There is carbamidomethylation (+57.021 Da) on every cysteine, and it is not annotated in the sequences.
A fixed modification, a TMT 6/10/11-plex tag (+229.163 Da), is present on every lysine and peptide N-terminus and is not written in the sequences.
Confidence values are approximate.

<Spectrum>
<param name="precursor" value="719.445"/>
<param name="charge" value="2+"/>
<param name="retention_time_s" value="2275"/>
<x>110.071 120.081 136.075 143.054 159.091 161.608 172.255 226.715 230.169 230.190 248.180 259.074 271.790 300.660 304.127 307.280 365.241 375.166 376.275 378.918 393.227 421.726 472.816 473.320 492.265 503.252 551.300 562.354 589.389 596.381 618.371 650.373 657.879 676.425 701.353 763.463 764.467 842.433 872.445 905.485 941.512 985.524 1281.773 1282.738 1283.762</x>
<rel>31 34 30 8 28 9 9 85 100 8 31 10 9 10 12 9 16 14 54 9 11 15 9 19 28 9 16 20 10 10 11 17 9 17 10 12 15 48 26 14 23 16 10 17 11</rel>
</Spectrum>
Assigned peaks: y1 +K 376.275, y2 +W 562.354, y6^2+ 472.816, b1 +Y 393.227, b3 +TG 551.300, b4 +V 650.373, b5 +L 763.463, a1 365.241, immonium Y 136.075, immonium W 159.091, whole tag 230.169
Rank 1: YTGVLIWK
Match probability: 0.99
Modified residues: only the fixed ones
Calculated monoisotopic mass: 1436.8797 Da
Backbone bonds with an ion: 7 of 7
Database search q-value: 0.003
Measured neutral mass: 1436.875 Da
Residues whose order the peaks leave open: none

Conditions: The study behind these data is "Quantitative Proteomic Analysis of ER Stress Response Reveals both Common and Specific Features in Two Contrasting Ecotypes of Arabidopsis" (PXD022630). In terms of species, the sample is from Arabidopsis thaliana. Experimental condition: material: whole seedlings. The sample was digested using trypsin. The fragmentation method was HCD, and the measurements were made on Q Exactive.